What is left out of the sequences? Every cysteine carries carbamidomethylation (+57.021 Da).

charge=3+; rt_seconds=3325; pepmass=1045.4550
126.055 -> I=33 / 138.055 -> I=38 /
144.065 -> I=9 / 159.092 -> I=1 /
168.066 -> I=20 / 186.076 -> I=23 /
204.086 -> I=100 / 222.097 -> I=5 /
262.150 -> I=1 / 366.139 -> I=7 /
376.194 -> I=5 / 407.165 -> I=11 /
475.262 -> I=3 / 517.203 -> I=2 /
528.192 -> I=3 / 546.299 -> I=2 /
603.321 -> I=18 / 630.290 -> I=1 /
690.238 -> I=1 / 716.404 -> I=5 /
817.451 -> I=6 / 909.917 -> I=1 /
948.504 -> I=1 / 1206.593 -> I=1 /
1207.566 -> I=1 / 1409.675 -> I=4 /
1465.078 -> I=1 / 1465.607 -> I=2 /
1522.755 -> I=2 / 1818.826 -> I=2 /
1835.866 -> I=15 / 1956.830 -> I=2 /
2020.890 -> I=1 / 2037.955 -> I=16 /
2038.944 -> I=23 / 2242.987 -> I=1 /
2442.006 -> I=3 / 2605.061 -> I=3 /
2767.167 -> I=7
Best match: WTNDLGSN[+1298.4760]MTIGAVNSR (probable)
Modified residues: an N-glycan of composition HexNAc4Hex3 on N8; Calculated monoisotopic mass: 3133.3392 Da; Matched intensity: 74%; Cleavages seen: 9 of 16; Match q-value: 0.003; Neutral mass: 3133.343 Da; Residues the ladder does not order: W1-D4, G6-M9, S16-R17
Peak labels: 138.055 = HexNAc fragment; 144.065 = HexNAc fragment; 159.092 = immonium W; 168.066 = HexNAc-2H2O; 186.076 = HexNAc-H2O; 204.086 = HexNAc; 262.150 = y2; 366.139 = HexHexNAc; 376.194 = y3; 475.262 = y4; 517.203 = b4; 528.192 = Hex2HexNAc; 546.299 = y5; 603.321 = y6; 630.290 = b5; 716.404 = y7; 817.451 = y8; 1206.593 = y12; 1835.866 = Y0; 2038.944 = Y1

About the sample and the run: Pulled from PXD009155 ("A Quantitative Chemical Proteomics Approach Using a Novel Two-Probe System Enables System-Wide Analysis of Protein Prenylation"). The study covers Homo sapiens and Mus musculus. The proteins had been digested by trypsin. The instrument was Q Exactive.